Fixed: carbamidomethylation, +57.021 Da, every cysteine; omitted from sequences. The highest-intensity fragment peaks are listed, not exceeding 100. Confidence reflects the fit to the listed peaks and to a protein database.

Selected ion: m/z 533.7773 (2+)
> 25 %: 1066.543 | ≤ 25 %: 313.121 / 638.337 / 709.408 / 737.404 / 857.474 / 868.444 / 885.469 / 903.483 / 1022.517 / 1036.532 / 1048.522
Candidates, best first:
#1 SPRRGTVMY (probable, 90%)
Chemical formula: C45H75N15O13S | Precursor error: +1.0 ppm | Matched intensity: 83% | Cleavages seen: 2 of 8 | Residues the ladder does not order: S1-V7
Peak annotations: 313.121 is y2; 638.337 is b6-NH3; 737.404 is b7-NH3; 857.474 is a8; 868.444 is b8-NH3; 885.469 is b8; 1066.543 is precursor

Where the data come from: Digestion: none; peptides measured without protease treatment. Instrument of acquisition: Orbitrap Fusion Lumos.